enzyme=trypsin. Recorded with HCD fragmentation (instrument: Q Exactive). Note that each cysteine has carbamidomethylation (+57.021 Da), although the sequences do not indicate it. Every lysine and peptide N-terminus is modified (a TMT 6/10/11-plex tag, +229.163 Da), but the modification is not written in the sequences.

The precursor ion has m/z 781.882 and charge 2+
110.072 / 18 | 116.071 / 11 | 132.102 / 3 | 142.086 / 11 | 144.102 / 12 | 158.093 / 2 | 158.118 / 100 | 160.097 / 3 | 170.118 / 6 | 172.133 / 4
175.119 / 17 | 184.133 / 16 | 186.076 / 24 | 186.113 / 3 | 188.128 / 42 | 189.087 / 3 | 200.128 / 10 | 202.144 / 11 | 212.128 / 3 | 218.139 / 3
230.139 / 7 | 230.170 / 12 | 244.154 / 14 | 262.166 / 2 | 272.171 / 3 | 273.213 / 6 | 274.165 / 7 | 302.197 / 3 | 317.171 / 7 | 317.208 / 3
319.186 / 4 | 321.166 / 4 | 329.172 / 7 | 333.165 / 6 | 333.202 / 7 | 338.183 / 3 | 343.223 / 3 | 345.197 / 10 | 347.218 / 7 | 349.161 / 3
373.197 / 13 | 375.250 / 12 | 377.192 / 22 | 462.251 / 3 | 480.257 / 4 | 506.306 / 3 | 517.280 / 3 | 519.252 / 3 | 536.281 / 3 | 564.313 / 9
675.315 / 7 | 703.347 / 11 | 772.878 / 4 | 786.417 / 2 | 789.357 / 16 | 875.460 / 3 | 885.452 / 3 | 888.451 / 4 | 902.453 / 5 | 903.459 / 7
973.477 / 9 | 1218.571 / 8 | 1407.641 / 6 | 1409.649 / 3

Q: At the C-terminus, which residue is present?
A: Arginine (R)

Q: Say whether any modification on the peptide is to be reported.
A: None to report.

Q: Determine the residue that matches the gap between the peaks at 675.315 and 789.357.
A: A gap of 114.042 fits asparagine (N), residue mass 114.043.

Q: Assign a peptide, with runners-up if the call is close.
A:
- DGSGENLAASQER (99%)

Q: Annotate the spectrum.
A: y1-NH3+ = 158.093, y1+ = 175.119, cleaved tag = 230.170, b1+ = 345.197, y4+ = 519.252, b5+ = 675.315, precursor-H2O++ = 772.878, b6+ = 789.357, y8+ = 888.451, b8+ = 973.477, y12+ = 1218.571

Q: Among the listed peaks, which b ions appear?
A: b1, b5, b6 and b8.